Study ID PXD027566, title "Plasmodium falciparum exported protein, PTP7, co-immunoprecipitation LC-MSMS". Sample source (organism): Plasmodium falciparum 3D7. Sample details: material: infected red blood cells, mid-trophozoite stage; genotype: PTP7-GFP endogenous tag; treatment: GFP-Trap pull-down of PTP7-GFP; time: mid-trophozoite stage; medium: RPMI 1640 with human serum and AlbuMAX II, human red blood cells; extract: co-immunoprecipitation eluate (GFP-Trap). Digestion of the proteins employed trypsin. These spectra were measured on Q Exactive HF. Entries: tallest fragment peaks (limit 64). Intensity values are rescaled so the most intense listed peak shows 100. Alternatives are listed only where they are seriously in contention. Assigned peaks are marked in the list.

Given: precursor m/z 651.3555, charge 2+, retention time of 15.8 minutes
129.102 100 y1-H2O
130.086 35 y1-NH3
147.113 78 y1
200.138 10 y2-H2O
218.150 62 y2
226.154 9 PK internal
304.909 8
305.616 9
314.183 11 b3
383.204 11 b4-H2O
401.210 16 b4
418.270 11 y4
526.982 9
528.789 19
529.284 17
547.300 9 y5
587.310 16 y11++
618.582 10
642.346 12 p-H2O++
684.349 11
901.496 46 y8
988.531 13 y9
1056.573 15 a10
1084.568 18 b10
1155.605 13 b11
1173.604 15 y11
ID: KGQSPKEESIAK
Est. probability: 99%
PTMs: none
Chemical formula: C55H96N16O20
Error: -1.7 ppm
From protein: Small ribosomal subunit protein uS2 (RPS2, Q8IJD4)